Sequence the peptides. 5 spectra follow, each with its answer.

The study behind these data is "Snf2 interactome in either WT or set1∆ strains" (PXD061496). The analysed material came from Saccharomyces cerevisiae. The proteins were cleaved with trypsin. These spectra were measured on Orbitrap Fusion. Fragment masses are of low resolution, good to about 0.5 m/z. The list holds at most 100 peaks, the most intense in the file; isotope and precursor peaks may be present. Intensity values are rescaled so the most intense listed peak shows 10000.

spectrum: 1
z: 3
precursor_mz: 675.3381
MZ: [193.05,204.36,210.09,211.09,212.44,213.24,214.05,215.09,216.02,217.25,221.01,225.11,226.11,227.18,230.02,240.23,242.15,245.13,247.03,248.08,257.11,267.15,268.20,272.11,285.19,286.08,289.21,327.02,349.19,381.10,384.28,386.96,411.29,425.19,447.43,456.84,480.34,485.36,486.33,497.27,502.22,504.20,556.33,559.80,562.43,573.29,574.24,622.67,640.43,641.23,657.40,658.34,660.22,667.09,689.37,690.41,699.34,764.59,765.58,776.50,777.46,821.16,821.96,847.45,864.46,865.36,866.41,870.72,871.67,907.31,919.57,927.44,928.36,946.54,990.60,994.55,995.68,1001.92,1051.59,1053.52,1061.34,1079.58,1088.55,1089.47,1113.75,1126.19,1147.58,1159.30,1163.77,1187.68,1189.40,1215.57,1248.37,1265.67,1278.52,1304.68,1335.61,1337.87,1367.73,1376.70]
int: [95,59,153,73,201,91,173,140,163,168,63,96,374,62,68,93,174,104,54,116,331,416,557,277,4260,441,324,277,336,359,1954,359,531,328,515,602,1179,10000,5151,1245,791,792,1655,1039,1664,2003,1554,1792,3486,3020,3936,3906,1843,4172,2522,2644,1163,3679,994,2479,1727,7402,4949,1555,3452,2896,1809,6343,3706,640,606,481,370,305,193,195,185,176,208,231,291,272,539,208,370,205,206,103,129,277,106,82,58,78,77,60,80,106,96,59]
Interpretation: NGLVLYC(cam)GDIITEDGKEK (0.90)
Monoisotopic mass: 2022.9932 Da
Precursor error: -0.4 ppm
Protein's organism: Saccharomyces cerevisiae
Peaks accounted for:
y8	919.57
y10	1147.58
y13²⁺	764.59
y14²⁺	821.16
y15²⁺	870.72
b3	285.19
b4	384.28
b5	497.27
y11-NH3	1187.68
y17-H2O²⁺	946.54
b3-H2O	267.15
b3-NH3	268.20
b5-NH3	480.34
b10-NH3	1088.55
a3	257.11
b6 or b12²⁺	660.22
b10-NH3 13C	1089.47

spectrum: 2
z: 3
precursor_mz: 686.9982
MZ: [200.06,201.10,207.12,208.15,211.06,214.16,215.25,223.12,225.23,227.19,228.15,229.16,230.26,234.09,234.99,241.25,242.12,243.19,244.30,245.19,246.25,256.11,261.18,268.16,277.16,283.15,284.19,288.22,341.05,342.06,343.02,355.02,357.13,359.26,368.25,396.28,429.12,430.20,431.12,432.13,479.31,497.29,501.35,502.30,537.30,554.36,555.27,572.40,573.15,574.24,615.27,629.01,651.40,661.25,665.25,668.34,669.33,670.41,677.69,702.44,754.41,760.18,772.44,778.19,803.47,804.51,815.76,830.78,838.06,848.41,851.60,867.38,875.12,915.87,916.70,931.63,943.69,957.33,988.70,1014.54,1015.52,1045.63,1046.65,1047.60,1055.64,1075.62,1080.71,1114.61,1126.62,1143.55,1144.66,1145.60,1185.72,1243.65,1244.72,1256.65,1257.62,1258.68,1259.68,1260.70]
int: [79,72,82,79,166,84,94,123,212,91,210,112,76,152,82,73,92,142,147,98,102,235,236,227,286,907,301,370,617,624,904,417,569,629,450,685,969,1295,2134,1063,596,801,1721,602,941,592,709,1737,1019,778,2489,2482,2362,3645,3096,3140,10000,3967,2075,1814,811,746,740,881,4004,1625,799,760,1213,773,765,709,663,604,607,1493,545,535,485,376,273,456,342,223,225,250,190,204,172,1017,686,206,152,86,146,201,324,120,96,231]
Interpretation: NSYQNFLM(ox)EITSNPSVAK (0.90)
Monoisotopic mass: 2057.9728 Da
Precursor error: -0.0 ppm
Protein's organism: Saccharomyces cerevisiae
Peaks accounted for:
y5	501.35
y6	615.27
y7	702.44
y8	803.47
y10	1045.63
b6	754.41
b7	867.38
b8	1014.54
b9	1143.55
b9²⁺	572.40
b10	1256.65
b10²⁺	629.01
y5 13C	502.30
y8 13C	804.51
b8 13C	1015.52
y10 13C	1046.65
b9 13C	1144.66

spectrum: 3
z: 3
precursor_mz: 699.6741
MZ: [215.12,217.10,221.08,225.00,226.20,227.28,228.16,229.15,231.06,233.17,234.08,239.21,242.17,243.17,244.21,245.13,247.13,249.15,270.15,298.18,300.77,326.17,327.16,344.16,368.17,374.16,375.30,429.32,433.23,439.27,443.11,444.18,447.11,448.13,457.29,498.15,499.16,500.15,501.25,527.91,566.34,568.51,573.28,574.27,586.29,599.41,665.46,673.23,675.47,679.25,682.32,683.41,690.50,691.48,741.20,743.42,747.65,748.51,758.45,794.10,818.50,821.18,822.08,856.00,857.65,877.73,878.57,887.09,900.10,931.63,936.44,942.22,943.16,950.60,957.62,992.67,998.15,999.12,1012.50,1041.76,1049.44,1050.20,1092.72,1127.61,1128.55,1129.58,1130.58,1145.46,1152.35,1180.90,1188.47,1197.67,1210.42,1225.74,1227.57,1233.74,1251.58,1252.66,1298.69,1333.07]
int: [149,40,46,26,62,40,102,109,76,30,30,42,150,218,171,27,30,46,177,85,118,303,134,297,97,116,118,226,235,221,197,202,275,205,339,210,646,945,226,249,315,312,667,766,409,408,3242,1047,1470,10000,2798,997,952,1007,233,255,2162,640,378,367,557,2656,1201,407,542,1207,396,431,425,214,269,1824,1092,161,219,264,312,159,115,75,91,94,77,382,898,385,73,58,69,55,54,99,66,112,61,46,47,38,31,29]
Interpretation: LTEIFGSDWC(cam)RDEIISR (0.99)
Monoisotopic mass: 2095.9997 Da
Precursor error: +0.4 ppm
Protein's organism: Saccharomyces cerevisiae
Peaks accounted for:
y10²⁺	675.47
y12²⁺	747.65
y13²⁺	821.18
y14²⁺	877.73
y15²⁺	942.22
y16²⁺	992.67
b3	344.16
b4	457.29
y5-H2O	599.41
b3-H2O	326.17
b4-H2O	439.27
b5-H2O	586.29

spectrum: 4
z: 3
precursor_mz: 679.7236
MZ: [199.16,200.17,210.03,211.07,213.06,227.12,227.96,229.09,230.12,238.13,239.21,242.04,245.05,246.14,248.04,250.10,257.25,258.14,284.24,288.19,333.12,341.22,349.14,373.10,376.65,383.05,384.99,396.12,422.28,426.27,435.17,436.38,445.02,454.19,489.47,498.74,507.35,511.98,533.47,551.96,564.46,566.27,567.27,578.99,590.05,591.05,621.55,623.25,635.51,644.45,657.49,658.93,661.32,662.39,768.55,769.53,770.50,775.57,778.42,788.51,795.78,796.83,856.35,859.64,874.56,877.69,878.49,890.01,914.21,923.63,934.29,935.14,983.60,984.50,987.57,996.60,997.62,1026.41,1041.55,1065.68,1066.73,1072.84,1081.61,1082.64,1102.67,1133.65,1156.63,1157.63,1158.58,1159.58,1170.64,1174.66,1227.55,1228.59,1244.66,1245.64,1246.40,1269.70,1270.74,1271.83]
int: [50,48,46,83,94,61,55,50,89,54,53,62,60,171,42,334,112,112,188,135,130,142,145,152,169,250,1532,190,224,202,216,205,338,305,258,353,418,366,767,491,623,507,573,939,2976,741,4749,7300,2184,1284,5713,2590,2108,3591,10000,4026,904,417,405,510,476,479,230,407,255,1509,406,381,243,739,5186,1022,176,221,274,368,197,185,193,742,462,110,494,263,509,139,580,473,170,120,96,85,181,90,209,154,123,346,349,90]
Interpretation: AVLYDLLAHC(cam)IPANIILK (0.99)
Monoisotopic mass: 2036.1493 Da
Precursor error: -0.1 ppm
Protein's organism: Saccharomyces cerevisiae
Peaks accounted for:
y7	768.55
y7²⁺	384.99
y10²⁺	590.05
y15²⁺	877.69
y16²⁺	934.29
y16³⁺	623.25
b7	788.51
b8	859.64
b9	996.60
b9²⁺	498.74
b10	1156.63
b10²⁺	578.99
b11	1269.70
b11²⁺	635.51
b6-H2O	657.49
y7 13C	769.53
b9 13C	997.62
b10 13C	1157.63

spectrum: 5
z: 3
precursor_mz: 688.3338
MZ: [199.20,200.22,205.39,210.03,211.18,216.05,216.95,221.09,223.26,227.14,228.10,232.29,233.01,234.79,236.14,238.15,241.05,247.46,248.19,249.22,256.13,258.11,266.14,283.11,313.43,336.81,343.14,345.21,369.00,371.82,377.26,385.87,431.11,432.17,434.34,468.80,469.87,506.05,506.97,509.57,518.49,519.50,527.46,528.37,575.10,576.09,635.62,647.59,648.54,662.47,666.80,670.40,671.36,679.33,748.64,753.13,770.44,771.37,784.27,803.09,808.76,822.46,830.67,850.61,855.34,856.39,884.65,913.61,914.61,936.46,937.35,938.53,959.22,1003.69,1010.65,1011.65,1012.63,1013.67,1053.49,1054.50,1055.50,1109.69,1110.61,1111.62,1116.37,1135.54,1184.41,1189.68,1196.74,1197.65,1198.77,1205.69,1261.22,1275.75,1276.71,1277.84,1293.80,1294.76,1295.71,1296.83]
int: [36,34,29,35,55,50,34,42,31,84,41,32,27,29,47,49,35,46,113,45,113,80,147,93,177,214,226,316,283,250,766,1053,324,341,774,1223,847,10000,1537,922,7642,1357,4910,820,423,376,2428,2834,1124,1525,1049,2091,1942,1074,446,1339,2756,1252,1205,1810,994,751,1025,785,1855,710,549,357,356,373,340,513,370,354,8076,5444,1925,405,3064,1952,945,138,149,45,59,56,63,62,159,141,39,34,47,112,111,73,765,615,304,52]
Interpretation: NEHGM(ox)NAPSVPEFIYLTK (0.85)
Monoisotopic mass: 2061.9830 Da
Precursor error: -1.6 ppm
Protein's organism: Saccharomyces cerevisiae
Peaks accounted for:
y7	913.61
y8	1010.65
y8²⁺	506.05
y11	1293.80
y11²⁺	647.59
b7²⁺	385.87
b8²⁺	434.34
b10	1053.49
b10²⁺	527.46
b17²⁺	959.22
b9-H2O	936.46
b9-H2O²⁺	468.80
b10-H2O²⁺	518.49
b7 or b14²⁺	770.44
y8 13C	1011.65
b10 13C	1054.50
y11 13C	1294.76